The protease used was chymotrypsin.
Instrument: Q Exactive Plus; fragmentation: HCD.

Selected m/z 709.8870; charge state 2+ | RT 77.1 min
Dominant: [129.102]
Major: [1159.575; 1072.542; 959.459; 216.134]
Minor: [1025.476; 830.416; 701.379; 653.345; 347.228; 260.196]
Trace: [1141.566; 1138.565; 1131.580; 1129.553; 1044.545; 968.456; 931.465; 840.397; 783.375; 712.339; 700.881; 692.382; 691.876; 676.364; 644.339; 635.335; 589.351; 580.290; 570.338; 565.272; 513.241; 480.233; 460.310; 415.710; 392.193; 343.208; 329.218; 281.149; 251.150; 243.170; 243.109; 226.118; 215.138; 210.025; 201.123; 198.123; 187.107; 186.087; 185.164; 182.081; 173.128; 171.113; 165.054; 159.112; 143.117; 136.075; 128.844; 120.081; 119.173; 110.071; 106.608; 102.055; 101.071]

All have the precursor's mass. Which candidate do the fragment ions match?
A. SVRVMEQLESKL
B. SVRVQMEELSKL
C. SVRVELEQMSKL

Candidate B: SVRVQMEELSKL. Matching b and y ions: 11 for A, 16 for B and 8 for C.

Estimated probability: 99%
Fragment ions: Q immonium = 101.071; E immonium = 102.055; a2 = 159.112; internal LS-CO = 173.128; b2 = 187.107; internal SK-H2O = 198.123; internal LS = 201.123; internal SK = 216.134; y2-NH3 = 243.170; y2 = 260.196; y3-H2O = 329.218; b3 = 343.208; y3 = 347.228; b7^2 = 415.710; y4 = 460.310; b8^2 = 480.233; b5 = 570.338; b10^2 = 580.290; y5 = 589.351; b11-H2O^2 = 635.335; b11^2 = 644.339; precursor-H2O^2 = 700.881; b6 = 701.379; b7 = 830.416; a8 = 931.465; b8 = 959.459; a9 = 1044.545; b9 = 1072.542; a10 = 1131.580; b10-H2O = 1141.566; b10 = 1159.575